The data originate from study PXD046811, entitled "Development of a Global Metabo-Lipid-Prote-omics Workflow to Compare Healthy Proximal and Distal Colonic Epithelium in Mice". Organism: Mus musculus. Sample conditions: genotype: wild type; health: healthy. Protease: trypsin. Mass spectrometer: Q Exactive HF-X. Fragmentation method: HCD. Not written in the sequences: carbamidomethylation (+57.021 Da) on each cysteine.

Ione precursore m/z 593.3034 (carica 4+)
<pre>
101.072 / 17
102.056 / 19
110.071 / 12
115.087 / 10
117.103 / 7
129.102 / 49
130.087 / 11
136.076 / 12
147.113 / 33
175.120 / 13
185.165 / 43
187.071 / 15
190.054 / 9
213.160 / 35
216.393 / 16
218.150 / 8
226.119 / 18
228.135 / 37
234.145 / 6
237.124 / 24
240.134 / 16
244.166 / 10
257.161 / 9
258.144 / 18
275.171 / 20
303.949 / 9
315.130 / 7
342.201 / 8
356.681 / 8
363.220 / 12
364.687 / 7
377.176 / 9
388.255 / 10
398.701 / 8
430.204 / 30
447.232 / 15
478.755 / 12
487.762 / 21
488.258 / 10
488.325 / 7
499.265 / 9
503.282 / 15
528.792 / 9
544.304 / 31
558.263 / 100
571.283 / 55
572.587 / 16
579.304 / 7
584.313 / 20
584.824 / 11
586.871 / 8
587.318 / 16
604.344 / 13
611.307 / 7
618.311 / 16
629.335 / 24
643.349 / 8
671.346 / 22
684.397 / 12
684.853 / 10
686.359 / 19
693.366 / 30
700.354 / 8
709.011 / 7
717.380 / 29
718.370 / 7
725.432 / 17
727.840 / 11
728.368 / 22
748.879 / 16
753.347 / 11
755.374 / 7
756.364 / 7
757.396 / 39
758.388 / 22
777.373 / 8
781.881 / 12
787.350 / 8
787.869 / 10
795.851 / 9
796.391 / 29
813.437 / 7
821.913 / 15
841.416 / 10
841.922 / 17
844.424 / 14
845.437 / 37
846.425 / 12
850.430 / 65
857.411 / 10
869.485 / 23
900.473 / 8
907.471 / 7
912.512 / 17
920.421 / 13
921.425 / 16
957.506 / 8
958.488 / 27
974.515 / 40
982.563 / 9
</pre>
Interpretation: RASDQLGEQQGRPFSSTHAAVK (0.90)
Formula: C99H160N34O34
Theoretical neutral mass: 2369.1836 Da
Precursor error: +0.4 ppm
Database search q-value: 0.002
Organism: Mus musculus
Neutral mass: 2369.184 Da
Specificity: one end was not made by the enzyme
Peak assignments: {"558.263": "b5", "850.430": "y16^2", "129.102": "y1-18", "757.396": "y14^2", "147.113": "y1", "430.204": "b4", "693.366": "y13^2", "629.335": "y12^2", "671.346": "b6", "728.368": "b7", "102.056": "E immonium", "101.072": "Q immonium", "841.922": "y16-17^2", "748.879": "y14-17^2", "821.913": "y15^2", "110.071": "H immonium", "130.087": "y1-17", "388.255": "y4", "841.416": "y16-18^2", "488.258": "int. RPFS", "857.411": "b8", "684.853": "y13-17^2", "643.349": "a6", "777.373": "b14-17^2", "315.130": "int. GEQ", "709.011": "b20^3", "364.687": "b7^2"}